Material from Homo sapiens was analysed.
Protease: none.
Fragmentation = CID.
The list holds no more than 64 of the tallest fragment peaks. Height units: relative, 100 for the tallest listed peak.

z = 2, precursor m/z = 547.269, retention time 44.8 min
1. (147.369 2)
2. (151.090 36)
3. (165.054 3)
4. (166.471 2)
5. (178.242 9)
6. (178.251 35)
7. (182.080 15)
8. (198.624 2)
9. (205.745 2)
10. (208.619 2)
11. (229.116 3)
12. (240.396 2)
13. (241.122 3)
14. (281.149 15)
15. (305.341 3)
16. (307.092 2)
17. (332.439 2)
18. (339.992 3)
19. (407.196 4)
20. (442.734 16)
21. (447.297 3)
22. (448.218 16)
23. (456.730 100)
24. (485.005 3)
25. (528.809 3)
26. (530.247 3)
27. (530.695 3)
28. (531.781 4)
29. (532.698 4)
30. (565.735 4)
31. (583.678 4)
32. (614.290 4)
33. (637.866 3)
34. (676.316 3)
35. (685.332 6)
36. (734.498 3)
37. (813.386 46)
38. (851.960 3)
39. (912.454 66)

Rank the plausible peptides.
AYHELAQVY - very high, 99%

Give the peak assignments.
| m/z | ion |
|---|---|
| 182.080 | y1 |
| 281.149 | y2 |
| 614.290 | b5 |
| 685.332 | b6 |
| 813.386 | b7 |
| 407.196 | b7++ |
| 912.454 | b8 |
| 456.730 | b8++ |
| 448.218 | b8-NH3++ |

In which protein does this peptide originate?
COP9 signalosome complex subunit 3 (COPS3, Q9UNS2), residues 259 to 267.

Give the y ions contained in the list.
y1 and y2.